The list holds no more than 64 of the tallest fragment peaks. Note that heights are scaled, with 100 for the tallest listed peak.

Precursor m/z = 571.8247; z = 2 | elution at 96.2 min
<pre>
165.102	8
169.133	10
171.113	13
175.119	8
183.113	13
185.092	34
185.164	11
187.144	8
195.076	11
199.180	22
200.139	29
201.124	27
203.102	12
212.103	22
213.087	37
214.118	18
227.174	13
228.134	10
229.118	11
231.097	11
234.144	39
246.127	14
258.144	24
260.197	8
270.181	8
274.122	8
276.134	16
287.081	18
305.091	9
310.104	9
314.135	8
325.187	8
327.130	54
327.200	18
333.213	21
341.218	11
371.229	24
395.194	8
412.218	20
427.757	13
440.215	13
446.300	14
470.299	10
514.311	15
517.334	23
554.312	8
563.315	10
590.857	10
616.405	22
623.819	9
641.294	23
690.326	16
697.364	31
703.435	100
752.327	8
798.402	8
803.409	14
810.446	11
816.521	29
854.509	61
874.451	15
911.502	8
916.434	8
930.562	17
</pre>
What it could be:
1. DPNISVALVSK (confidence 0.99)
Error: +0.5 ppm
Backbone bonds with an ion: 9 of 10
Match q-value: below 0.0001
Protein match: Succinate dehydrogenase flavoprotein subunit (frdA, O66855)
Residues: 27-37
Observed mass: 1141.635 Da
Labelled peaks: 171.113 is int VA | 183.113 is int IS-H2O | 185.092 is a2 | 195.076 is b2-H2O | 200.139 is int NI-CO | 201.124 is int IS | 212.103 is int PN | 213.087 is b2 | 228.134 is int NI | 234.144 is y2 | 258.144 is int SVA | 310.104 is b3-NH3 | 325.187 is int PNI | 327.130 is b3 | 333.213 is y3 | 371.229 is int ISVA | 412.218 is a4 | 440.215 is b4 | 446.300 is y4 | 514.311 is y10 2+ | 517.334 is y5 | 563.315 is p-NH3 2+ | 616.405 is y6 | 703.435 is y7 | 816.521 is y8 | 930.562 is y9

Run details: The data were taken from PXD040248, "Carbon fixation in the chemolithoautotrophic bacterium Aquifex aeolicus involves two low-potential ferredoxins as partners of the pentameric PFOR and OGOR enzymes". Source organism: Aquifex aeolicus. Conditions of this sample: strain: VF5; material: cells; medium: SME mineral medium with thiosulfate under H2/CO2; time: late exponential phase; extract: total protein extract (5% SDS), S-Trap digestion. The proteins underwent trypsin digestion. Which instrument and fragmentation? Q Exactive and HCD.